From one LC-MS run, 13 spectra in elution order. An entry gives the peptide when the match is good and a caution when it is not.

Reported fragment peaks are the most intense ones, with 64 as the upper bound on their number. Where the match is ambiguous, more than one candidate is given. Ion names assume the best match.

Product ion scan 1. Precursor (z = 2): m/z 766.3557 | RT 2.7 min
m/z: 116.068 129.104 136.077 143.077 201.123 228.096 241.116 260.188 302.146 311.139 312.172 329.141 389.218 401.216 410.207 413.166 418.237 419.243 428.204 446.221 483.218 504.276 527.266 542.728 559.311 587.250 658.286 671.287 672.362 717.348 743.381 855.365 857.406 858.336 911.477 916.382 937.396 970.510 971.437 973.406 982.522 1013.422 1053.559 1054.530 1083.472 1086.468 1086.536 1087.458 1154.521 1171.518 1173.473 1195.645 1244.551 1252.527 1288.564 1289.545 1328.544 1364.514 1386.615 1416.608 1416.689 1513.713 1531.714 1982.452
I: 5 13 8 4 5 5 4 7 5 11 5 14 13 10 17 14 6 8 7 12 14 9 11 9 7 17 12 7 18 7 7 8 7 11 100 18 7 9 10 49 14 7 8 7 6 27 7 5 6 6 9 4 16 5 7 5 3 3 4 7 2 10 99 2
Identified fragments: prec (1531.714), y9 (973.406), y10 (1086.468), y8 (916.382), b4-H2O (329.141), y3-H2O (389.218), b5 (446.221), y4 (504.276), Y immonium (136.077), b13 (1288.564), b6 (559.311), y5 (671.287), y1 (116.068), b3-H2O (228.096)
Matches:
1. TGSTVIGGTSS[+79.9663]PYKP: 0.75
2. TGSTVIGGTSSPY[+79.9663]KP: 0.15
Same sequence; the site is what is uncertain.

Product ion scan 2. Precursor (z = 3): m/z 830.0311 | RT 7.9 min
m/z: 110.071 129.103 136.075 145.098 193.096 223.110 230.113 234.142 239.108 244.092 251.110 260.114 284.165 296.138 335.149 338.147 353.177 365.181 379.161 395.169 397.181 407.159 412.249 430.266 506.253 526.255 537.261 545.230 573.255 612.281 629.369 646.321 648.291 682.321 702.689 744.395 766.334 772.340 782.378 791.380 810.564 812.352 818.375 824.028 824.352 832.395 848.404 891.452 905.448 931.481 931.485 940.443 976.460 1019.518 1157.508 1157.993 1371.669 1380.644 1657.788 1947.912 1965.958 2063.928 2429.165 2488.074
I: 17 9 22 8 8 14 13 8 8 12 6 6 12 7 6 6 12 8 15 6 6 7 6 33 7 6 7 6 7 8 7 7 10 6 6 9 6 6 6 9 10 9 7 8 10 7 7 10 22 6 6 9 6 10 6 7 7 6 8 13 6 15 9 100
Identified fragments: prec (2488.074), y4 (430.266), y17^2+ (905.448), Y immonium (136.075), H immonium (110.071), y19 (2063.928), int TGA (230.113), b3-H2O (244.092), y10 (1019.518), prec-NH3^3+ (824.352), y8 (891.452), y15-NH3^2+ (791.380), y7 (744.395), y1-H2O (129.103), prec-H2O^3+ (824.028), y2 (234.142), y6 (629.369), y13 (1371.669), int HTG (296.138), b4-H2O (407.159), y16-NH3^2+ (848.404), y21^2+ (1157.508), y19-H3PO4 (1965.958), y4-H2O (412.249)
Matches:
1. SSSYSS[+79.9663]PNNLNHTGAFDAQPVSK: 0.55
2. SSS[+79.9663]YSSPNNLNHTGAFDAQPVSK: 0.15
3. SSSYS[+79.9663]SPNNLNHTGAFDAQPVSK: 0.05
Same sequence; the site is what is uncertain.

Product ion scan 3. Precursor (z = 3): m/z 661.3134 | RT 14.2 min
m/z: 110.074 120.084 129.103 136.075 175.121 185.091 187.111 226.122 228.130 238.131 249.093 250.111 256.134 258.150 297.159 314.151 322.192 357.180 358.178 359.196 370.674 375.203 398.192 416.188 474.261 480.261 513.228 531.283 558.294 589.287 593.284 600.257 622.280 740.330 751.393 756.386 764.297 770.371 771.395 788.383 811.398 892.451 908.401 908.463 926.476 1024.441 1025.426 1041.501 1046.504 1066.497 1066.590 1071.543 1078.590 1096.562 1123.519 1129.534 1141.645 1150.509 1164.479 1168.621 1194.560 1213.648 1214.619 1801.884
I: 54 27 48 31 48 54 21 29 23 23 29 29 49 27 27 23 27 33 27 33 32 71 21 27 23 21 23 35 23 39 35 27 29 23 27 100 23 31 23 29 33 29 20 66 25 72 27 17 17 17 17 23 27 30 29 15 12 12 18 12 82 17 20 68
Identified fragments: y7 (756.386), y11 (1194.560), y9 (1024.441), y3 (375.203), b2 (185.091), b3 (256.134), y1 (175.121), y5 (531.283), b4 (357.180), b9-H2O (770.371), y11-H3PO4 (1096.562), b9 (788.383), y10 (1123.519), y3-NH3 (358.178), b7-H2O (600.257), y9-H3PO4 (926.476), b6-H2O (513.228), y4 (474.261)
Matches:
1. [+42.0106]-AAATSSSAVAVST[+79.9663]PQGVAER: 0.85
2. [+42.0106]-AAATSSSAVAVS[+79.9663]TPQGVAER: 0.10
Same sequence; the site is what is uncertain.

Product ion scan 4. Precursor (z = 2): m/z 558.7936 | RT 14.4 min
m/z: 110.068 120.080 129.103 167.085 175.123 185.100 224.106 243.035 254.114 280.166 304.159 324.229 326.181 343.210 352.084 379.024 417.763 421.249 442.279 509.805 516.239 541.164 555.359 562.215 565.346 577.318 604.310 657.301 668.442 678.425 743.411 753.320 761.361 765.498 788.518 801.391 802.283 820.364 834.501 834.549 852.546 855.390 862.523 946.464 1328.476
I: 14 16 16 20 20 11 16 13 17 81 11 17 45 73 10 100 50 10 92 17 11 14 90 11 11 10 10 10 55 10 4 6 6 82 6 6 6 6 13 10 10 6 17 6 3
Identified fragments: y4 (442.279), y5 (555.359), y7 (765.498), y3 (343.210), y6 (668.442), y8-H3PO4^2+ (417.763), y3-NH3 (326.181), b3-H3PO4 (254.114), int PLL (324.229), prec-H3PO4^2+ (509.805), b3 (352.084), b6-H2O (657.301)
Matches:
1. SPS[+79.9663]PLLVPAR: 0.75
2. S[+79.9663]PSPLLVPAR: 0.20
Same sequence; the site is what is uncertain.

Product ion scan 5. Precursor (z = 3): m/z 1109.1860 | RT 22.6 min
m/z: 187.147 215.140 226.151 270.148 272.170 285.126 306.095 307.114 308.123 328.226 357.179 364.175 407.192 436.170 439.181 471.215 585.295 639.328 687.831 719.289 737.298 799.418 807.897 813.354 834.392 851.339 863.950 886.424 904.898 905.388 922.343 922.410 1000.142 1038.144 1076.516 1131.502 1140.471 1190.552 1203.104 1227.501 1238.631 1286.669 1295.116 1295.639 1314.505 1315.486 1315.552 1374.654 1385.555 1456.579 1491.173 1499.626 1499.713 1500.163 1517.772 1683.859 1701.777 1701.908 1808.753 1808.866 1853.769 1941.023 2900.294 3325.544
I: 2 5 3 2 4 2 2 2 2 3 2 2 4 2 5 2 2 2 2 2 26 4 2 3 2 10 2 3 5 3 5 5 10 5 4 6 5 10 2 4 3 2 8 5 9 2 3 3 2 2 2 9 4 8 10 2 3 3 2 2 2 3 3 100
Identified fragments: prec (3325.544), y6 (737.298), y7 (851.339), b15 (1517.772), y12 (1314.505), b27^2+ (1295.116), y18^2+ (904.898), b2 (215.140), y10 (1140.471), y11 (1227.501), y2 (272.170), int PPPD (407.192), b8 (799.418), prec-H3PO4^3+ (1076.516), b3 (328.226), b20 (1941.023), y30-H3PO4 (2900.294), y14 (1456.579), y18 (1808.753), a2 (187.147), y6-H3PO4 (639.328), y6-H2O (719.289), y30-NH3^2+ (1491.173), b17-H2O (1683.859), y13 (1385.555), int PATS (357.179)
Matches:
1. TLLPATSDSPKPPPDPSPAAASSAM[+15.9949]ANPSNS[+79.9663]PR: 0.80
2. TLLPATSDSPKPPPDPSPAAASSAM[+15.9949]ANPS[+79.9663]NSPR: 0.10
Same sequence; the site is what is uncertain.

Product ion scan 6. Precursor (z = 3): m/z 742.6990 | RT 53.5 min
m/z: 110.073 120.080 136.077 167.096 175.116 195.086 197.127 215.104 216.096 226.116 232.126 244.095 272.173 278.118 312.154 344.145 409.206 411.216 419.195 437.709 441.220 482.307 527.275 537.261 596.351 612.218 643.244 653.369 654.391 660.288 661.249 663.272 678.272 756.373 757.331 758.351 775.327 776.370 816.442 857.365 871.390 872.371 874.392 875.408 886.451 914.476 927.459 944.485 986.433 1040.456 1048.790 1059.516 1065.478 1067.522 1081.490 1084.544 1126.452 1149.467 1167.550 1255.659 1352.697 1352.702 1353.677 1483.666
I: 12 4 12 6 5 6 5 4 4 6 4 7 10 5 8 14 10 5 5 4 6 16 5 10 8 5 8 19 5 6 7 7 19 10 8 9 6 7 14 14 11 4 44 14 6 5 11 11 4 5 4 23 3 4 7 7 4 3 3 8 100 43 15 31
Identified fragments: y12 (1352.697), b8 (874.392), y9 (1059.516), b6 (678.272), y6 (653.369), y4 (482.307), b8-NH3 (857.365), b3 (344.145), y7 (816.442), Y immonium (136.077), y8-NH3 (927.459), y8 (944.485), y2 (272.173), int PPVD (409.206), int PVD (312.154), y5 (596.351), y11 (1255.659), int DQ (244.095), b6-NH3 (661.249), b7 (775.327), y1 (175.116), int PV (197.127), b2 (215.104), int DQ-CO (216.096), b11 (1167.550)
Matches:
1. VDEYGNPVPPVDQYGNPIPR: 0.99

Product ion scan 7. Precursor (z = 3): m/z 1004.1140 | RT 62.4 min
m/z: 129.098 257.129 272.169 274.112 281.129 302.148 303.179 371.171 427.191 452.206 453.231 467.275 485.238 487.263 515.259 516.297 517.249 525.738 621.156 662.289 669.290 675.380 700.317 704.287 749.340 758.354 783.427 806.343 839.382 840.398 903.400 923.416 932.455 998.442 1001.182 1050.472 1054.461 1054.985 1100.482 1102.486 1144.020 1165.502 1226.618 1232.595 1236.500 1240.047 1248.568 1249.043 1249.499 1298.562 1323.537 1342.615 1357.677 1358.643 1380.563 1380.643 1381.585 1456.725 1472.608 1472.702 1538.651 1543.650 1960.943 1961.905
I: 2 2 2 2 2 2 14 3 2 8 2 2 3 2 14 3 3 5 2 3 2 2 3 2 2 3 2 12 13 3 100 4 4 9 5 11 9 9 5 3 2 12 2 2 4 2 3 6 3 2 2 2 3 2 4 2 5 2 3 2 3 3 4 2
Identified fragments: y8 (903.400), y4 (515.259), y2 (303.179), y10 (1165.502), y7 (806.343), y9 (1050.472), b20^2+ (1054.461), prec-NH3^3+ (998.442), y8^2+ (452.206), y9^2+ (525.738), y13 (1380.563), b18^2+ (923.416), b5-H2O (485.238), b12 (1357.677), y15 (1538.651), y5 (662.289), b7-H3PO4 (700.317), int FPG (302.148), int PIHVLD (675.380), b24-NH3^2+ (1240.047), y12 (1323.537), b13 (1472.702)
Matches:
1. SVQTSQS[+79.9663]PIHVLDASGSADFPGSM[+15.9949]PDQR: 0.55
2. SVQTS[+79.9663]QSPIHVLDASGSADFPGSM[+15.9949]PDQR: 0.15
3. SVQT[+79.9663]SQSPIHVLDASGSADFPGSM[+15.9949]PDQR: 0.05
4. S[+79.9663]VQTSQSPIHVLDASGSADFPGSM[+15.9949]PDQR: 0.05
Same sequence; the site is what is uncertain.

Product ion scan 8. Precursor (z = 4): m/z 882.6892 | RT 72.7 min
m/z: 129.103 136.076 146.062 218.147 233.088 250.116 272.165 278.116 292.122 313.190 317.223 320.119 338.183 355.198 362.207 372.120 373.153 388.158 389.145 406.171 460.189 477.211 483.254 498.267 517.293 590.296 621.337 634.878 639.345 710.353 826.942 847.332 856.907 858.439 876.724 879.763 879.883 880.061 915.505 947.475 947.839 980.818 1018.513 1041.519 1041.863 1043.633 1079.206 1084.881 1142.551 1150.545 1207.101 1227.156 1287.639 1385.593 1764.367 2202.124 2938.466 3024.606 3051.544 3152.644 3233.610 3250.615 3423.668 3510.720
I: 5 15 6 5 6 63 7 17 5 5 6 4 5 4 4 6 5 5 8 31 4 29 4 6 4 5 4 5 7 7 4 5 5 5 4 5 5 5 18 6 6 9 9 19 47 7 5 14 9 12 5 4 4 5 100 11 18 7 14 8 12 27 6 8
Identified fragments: prec^2+ (1764.367), a2 (250.116), b3 (406.171), b4 (477.211), y30 (3250.615), y29^3+ (1041.519), y27 (2938.466), y9 (915.505), b2 (278.116), Y immonium (136.076), y28 (3051.544), y21^2+ (1150.545), y30-NH3 (3233.610), y21-H3PO4 (2202.124), b3-NH3 (389.145), y30-H3PO4 (3152.644), y29-H3PO4 (3024.606), y3 (317.223), b5 (590.296), y2 (218.147), int ISH (338.183), b3-H2O (388.158), y22^2+ (1207.101), y1-H2O (129.103), y12^2+ (634.878), y24^3+ (879.763), b4-NH3 (460.189), y5 (517.293)
Matches:
1. NYQAISTISHISFAEDESVS[+79.9663]PKKPTSIAEVAK: 0.60
2. NYQAISTISHISFAEDES[+79.9663]VSPKKPTSIAEVAK: 0.20
3. NYQAISTISHIS[+79.9663]FAEDESVSPKKPTSIAEVAK: 0.10
Same sequence; the site is what is uncertain.

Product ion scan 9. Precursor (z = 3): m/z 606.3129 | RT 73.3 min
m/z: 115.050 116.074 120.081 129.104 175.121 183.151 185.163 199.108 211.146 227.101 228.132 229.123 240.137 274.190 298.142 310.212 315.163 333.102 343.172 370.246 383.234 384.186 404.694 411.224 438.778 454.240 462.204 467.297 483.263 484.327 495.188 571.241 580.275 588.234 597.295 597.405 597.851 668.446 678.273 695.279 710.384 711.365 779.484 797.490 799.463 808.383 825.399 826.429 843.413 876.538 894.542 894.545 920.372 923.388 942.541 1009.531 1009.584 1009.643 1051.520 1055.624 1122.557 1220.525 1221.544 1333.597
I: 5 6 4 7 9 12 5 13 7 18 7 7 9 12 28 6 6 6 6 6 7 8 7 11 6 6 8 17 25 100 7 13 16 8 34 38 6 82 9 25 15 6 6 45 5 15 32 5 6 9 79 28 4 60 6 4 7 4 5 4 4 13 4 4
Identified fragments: y4 (484.327), y6 (668.446), y8 (894.542), b8 (923.388), y7 (797.490), y5 (597.405), b6-H3PO4 (597.295), b8-H3PO4 (825.399), b3-NH3 (298.142), b6 (695.279), b5-H3PO4 (483.263), y4-NH3 (467.297), b7-H3PO4 (710.384), b11 (1220.525), int LP-CO (183.151), y2 (274.190), int PEAL (411.224), b2-H2O (240.137), y1 (175.121), y8-H2O (876.538), b8^2+ (462.204), b4-H3PO4 (384.186), int LP (211.146), y9 (1009.584), y7-H2O (779.484), b3 (315.163), int PLV (310.212), y3-NH3 (370.246), b10-H3PO4 (1051.520), b12 (1333.597), b11-H3PO4 (1122.557)
Matches:
1. KEGS[+79.9663]VNIDPEALPLVR: 0.99

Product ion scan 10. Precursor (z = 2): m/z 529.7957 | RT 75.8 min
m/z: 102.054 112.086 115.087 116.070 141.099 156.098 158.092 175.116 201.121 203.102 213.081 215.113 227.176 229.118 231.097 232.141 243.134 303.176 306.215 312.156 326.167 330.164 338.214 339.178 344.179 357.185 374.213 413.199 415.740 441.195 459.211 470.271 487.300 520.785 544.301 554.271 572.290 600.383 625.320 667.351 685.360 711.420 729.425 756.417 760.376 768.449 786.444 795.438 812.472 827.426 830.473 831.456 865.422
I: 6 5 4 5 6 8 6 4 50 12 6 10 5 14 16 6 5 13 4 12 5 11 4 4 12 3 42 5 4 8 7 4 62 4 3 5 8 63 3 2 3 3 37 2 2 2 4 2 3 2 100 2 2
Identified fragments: y8 (830.473), y6 (600.383), y5 (487.300), a2 (201.121), y4 (374.213), y7 (729.425), int TE (231.097), b2 (229.118), y3 (303.176), b3-H2O (312.156), int TE-CO (203.102), int ITE (344.179), b3 (330.164), y2-NH3 (215.113), b4-H2O (441.195), b5 (572.290), b4 (459.211), y1-NH3 (158.092), E immonium (102.054), y2 (232.141), R-NH3 immonium (112.086), int EL (243.134), int LL (227.176), y8^2+ (415.740), y1 (175.116), y5-NH3 (470.271), prec-H2O^2+ (520.785), y4-NH3 (357.185), y7-H2O (711.420), y8-H2O (812.472), a5 (544.301), b7 (756.417)
Matches:
1. DITELLAAGR: 0.99

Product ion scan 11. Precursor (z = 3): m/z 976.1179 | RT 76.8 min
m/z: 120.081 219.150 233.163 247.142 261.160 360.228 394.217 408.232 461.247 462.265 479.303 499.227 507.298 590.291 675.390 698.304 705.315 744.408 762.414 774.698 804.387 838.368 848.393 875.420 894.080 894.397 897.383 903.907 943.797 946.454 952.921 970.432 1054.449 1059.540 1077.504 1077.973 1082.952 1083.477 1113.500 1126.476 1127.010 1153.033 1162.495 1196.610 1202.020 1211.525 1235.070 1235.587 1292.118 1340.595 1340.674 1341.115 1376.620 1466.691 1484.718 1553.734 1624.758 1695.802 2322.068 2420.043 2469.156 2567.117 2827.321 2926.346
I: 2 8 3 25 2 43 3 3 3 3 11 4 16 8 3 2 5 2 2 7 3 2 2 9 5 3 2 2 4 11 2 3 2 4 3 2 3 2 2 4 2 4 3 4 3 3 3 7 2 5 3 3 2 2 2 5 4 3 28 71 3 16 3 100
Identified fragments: prec (2926.346), y25 (2420.043), b3 (360.228), y25-H3PO4 (2322.068), b2 (247.142), b4 (507.298), b26 (2567.117), y9 (946.454), a4 (479.303), y8 (875.420), a2 (219.150), y5 (590.291), y27^2+ (1340.595), y6 (705.315), y16-H3PO4 (1553.734), y17-H3PO4 (1624.758), y23^2+ (1126.476), y10 (1059.540), y11 (1196.610), y7 (804.387), b26-H3PO4^2+ (1235.070), b6 (675.390), y25-NH3^2+ (1202.020), y13 (1340.674), int FL-CO (233.163), y4 (461.247), y23-H3PO4^2+ (1077.504), prec-NH3^3+ (970.432), y22^2+ (1082.952), y18-H3PO4 (1695.802), b26-H3PO4 (2469.156), y28 (2827.321), y18^2+ (897.383), int FL (261.160), b7 (762.414), y18-H3PO4^2+ (848.393), y15 (1484.718), y21^2+ (1054.449), b7-H2O (744.408), b28^2+ (1376.620), y19-NH3^2+ (952.921), y15-H2O (1466.691), F immonium (120.081)
Matches:
1. VFLFPASGADQAAS[+79.9663]GSGSHLAAVDETGQR: 0.55
2. VFLFPASGADQAASGS[+79.9663]GSHLAAVDETGQR: 0.35
3. VFLFPASGADQAASGSGS[+79.9663]HLAAVDETGQR: 0.05
Same sequence; the site is what is uncertain.

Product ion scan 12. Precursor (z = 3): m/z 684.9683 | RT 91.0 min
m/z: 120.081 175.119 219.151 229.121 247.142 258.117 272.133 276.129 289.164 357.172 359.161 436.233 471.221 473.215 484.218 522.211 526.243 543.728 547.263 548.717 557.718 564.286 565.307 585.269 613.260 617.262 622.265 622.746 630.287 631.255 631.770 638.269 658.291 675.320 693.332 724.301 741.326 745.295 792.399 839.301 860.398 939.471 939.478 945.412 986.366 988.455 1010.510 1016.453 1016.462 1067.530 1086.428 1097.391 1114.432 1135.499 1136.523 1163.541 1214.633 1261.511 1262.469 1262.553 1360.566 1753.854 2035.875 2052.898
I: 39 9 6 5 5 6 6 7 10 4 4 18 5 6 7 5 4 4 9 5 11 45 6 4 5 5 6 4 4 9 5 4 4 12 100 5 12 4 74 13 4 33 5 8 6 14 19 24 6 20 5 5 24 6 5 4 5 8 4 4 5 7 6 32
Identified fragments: y5 (693.332), y6 (792.399), y4 (564.286), F immonium (120.081), y7 (939.471), prec (2052.898), b10 (1114.432), b10-H3PO4 (1016.453), y9 (1067.530), y8 (1010.510), y3 (436.233), b7 (839.301), y5-H2O (675.320), b7-H3PO4 (741.326), b10^2+ (557.718), y2 (289.164), b11^2+ (631.255), y4-NH3 (547.263), y1 (175.119), b11 (1261.511), b9-H3PO4 (945.412), y15-H2O (1753.854), b5-H3PO4 (484.218), int FV-CO (219.151), y2-NH3 (272.133), b8 (986.366), b9-H3PO4^2+ (473.215), b9^2+ (522.211), int FV (247.142), b6-H3PO4 (613.260), b10-H2O^2+ (548.717), b12 (1360.566), b10-NH3 (1097.391), b11-H3PO4 (1163.541), b11-NH3^2+ (622.746), b13^2+ (745.295)
Matches:
1. S[+79.9663]NSGREQFGAFVEQFNR: 0.75
2. SNS[+79.9663]GREQFGAFVEQFNR: 0.20
Same sequence; the site is what is uncertain.

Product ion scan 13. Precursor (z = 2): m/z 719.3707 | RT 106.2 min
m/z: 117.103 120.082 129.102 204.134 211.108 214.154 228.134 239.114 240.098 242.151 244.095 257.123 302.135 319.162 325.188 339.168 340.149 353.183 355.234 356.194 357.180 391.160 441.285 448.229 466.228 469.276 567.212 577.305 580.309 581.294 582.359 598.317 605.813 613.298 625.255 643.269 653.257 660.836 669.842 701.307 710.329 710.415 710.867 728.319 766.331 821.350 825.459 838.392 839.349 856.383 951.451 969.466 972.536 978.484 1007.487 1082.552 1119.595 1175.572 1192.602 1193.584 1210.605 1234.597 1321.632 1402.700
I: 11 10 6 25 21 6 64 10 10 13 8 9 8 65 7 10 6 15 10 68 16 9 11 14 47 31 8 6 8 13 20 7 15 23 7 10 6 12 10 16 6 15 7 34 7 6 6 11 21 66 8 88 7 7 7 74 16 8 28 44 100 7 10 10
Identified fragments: y10 (1210.605), y8 (969.466), y9 (1082.552), b3 (356.194), y7 (856.383), y3 (319.162), b2 (228.134), y4 (466.228), y10-NH3 (1193.584), y6 (728.319), b4 (469.276), y10-H2O (1192.602), y2 (204.134), y5 (613.298), y7-NH3 (839.349), b2-NH3 (211.108), b5 (582.359), b9 (1119.595), b6 (710.415), y10^2+ (605.813), int QL (242.151), y11-H2O^2+ (660.836), a4 (441.285), F immonium (120.082), b3-NH3 (339.168), y11^2+ (669.842), int QLL (355.234), y11-NH3 (1321.632), int QQ (257.123), int QDF (391.160), y8-H2O (951.451), y3-NH3 (302.135), b10 (1234.597), prec-NH3^2+ (710.867), y1-H2O (129.102), b7 (825.459), int QL-CO (214.154)
Matches:
1. VQQLLQDFFDGK: 0.99

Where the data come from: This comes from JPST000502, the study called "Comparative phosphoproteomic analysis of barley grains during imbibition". Embryos from imbibed half-grains were extracted in 8 M urea, digested with Lys-C and trypsin, and SDB-XC desalted. Phosphopeptides were enriched by HAMMOC titania tips and analysed by LC-MS/MS on a TripleTOF 5600. Recorded for this sample: organism: Hordeum vulgare; strain: Golden Promise; material: embryo; extract: phosphopeptide enrichment (HAMMOC, titania). Cleavage enzyme: trypsin. Source instrument: TripleTOF 5600.